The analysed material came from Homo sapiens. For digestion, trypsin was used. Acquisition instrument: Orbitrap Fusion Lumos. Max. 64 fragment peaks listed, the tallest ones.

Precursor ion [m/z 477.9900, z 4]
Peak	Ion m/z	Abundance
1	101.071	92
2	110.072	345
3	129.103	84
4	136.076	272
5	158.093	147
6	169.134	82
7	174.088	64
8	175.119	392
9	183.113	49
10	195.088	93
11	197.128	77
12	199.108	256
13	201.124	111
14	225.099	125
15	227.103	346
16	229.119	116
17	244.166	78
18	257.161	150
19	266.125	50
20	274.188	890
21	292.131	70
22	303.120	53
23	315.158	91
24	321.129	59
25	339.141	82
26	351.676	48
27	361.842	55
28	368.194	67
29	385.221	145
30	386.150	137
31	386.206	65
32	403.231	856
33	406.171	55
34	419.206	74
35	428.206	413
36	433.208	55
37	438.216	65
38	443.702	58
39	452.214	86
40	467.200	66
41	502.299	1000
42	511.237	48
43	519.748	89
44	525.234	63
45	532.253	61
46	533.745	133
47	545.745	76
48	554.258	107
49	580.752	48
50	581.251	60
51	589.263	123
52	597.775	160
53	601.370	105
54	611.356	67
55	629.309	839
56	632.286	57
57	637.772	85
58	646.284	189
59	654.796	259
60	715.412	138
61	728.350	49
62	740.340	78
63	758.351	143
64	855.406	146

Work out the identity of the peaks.
m/z 175.12: y1 +R
m/z 274.19: y2 +V
m/z 403.23: y3 +E
m/z 502.30: y4 +V
m/z 601.37: y5 +V
m/z 715.41: y6 +N
m/z 339.14: b3 +NSH
m/z 467.20: b4 +Q
m/z 452.21: b8 2+
m/z 533.75: b9 2+ +Y
m/z 597.78: b10 2+ +Q
m/z 654.80: b11 2+ +N
m/z 158.09: y1-NH3
m/z 257.16: y2-NH3
m/z 385.22: y3-H2O
m/z 386.21: y3-NH3
m/z 321.13: b3-H2O
m/z 225.10: b4-H2O 2+
m/z 443.70: b8-NH3 2+
m/z 525.23: b9-NH3 2+
m/z 589.26: b10-NH3 2+
m/z 646.28: b11-NH3 2+
m/z 174.09: a2
m/z 195.09: int GH
m/z 201.12: int VE-CO
m/z 229.12: int VE
m/z 266.13: int HQ
m/z 292.13: int YQ
m/z 406.17: int YQN
m/z 101.07: Q immonium
m/z 110.07: H immonium
m/z 136.08: Y immonium

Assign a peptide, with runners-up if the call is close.
1. NSHQNKGHYQNVVEVR (prob. 99%)

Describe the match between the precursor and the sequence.
Theoretical m/z 477.9910; mass error -2.2 ppm.

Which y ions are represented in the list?
y1, y2, y3, y4, y5 and y6.

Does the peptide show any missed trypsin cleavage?
The peptide has 1, after K6.

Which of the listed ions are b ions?
b3, b4, b8, b9, b10 and b11.